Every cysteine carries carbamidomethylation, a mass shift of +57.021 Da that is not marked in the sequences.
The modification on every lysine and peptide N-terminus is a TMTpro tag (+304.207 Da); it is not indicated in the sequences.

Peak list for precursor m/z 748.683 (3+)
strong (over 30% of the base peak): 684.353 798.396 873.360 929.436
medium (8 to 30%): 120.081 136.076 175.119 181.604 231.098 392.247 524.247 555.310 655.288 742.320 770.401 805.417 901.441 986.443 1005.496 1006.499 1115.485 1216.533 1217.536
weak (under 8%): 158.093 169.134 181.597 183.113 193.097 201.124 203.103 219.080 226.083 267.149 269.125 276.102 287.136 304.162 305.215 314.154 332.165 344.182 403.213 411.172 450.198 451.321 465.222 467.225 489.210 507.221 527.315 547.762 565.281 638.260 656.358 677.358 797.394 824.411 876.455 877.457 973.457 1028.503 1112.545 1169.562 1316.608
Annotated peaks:
ion	m/z
b4	798.396
b5	929.436
b3	684.353
y7	873.360
y6	742.320
immonium Y	136.076
y10 isotope	1217.536
y10	1216.533
b2	555.310
y1	175.119
b1	392.247
y4	524.247
y8	986.443
int(TE)	231.098
a4	770.401
a5	901.441
y9	1115.485
y5	655.288
int(TE-CO)	203.103
a3	656.358
b6	1028.503
y3	467.225
int(VT-H2O)	183.113
int(MS)	219.080
int(SMG)	276.102
y2-NH3	287.136
cleaved tag	305.215
y4-NH3	507.221
int(MVT-H2O)	314.154
a2	527.315
int(VT)	201.124
int(TEI)	344.182
y3-NH3	450.198
y5-NH3	638.260
y2	304.162
y1-NH3	158.093
int(MVT)	332.165
Peptide: SYENMVTEIMSMGYER
Certainty: 0.99
Chemical formula: C89[13C]7H151N21[15N]2O32S3
Theoretical neutral mass: 2243.0233 Da
Explained intensity: 76%
Backbone bonds with an ion: 15 of 15
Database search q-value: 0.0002
Protein match: UV excision repair protein RAD23 homolog B (Rad23b, P54728)
Observed mass: 2243.027 Da

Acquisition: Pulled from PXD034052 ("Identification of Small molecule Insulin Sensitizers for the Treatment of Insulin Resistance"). The analysed material came from Mus musculus. Experimental condition: multiplex: pooled TMTpro-16plex channels of mixed experimental conditions. Digestion protease: trypsin. Spectra were recorded on Orbitrap Eclipse using HCD fragmentation.